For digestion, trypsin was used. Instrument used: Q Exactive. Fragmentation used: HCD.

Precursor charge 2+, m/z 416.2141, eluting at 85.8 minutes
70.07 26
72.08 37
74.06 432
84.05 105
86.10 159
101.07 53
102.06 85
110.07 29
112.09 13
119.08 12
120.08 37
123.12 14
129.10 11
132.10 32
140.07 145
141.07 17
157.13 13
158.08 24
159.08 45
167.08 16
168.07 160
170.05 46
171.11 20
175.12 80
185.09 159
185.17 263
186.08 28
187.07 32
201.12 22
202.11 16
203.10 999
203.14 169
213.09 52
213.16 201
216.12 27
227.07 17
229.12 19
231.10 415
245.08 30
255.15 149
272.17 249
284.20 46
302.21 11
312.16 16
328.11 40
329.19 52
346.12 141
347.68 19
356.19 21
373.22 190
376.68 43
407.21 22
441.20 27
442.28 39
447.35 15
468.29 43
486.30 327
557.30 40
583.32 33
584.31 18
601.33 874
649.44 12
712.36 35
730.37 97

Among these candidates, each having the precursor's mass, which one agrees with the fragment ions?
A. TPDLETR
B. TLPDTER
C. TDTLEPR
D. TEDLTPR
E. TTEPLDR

TEDLTPR, choice D. Number of matched b and y ions: 2 for A, 2 for B, 3 for C, 8 for D and 3 for E.

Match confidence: confident, 99%
Matched peaks:
  70.07 imm P
  74.06 a1
  84.05 imm E-H2O
  86.10 imm L/I
  102.06 imm E
  112.09 imm R-NH3
  175.12 y1
  201.12 int. DL-CO
  203.10 a2
  213.09 b2-H2O
  227.07 int. ED-H2O
  229.12 int. DL
  231.10 b2
  245.08 int. ED
  255.15 y2-NH3
  272.17 y2
  328.11 b3-H2O
  346.12 b3
  356.19 y3-NH3
  373.22 y3
  407.21 parent-H2O(2+)
  441.20 b4-H2O
  468.29 y4-H2O
  486.30 y4
  583.32 y5-H2O
  601.33 y5
  712.36 y6-H2O
  730.37 y6